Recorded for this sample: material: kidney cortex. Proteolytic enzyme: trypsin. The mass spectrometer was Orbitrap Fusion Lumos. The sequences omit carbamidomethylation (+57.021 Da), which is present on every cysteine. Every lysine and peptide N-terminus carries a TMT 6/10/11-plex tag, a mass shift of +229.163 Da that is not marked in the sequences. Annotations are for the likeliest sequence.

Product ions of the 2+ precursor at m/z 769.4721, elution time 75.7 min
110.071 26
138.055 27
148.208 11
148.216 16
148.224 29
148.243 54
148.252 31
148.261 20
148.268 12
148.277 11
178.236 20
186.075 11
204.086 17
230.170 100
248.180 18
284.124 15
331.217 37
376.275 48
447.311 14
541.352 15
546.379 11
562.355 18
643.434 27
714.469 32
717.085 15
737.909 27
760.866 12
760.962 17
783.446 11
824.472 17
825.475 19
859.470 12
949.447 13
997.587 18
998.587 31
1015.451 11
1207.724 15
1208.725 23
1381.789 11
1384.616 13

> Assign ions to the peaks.
376.275: y1 | 447.311: y2 | 546.379: y3 | 643.434: y4 | 714.469: y5 | 997.587: y8 | 1207.724: y10 | 331.217: b1 | 541.352: b3 | 824.472: b6 | 760.962: precursor-NH3++ | 284.124: PAD internal | 230.170: whole tag

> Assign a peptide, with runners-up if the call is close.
{"TPLPADAPVAK": "99%"}

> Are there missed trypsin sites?
The peptide contains none.

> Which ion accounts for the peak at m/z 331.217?
The peak at m/z 331.217 is b1: the first residue (T), charge 1+.

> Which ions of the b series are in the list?
b1, b3 and b6.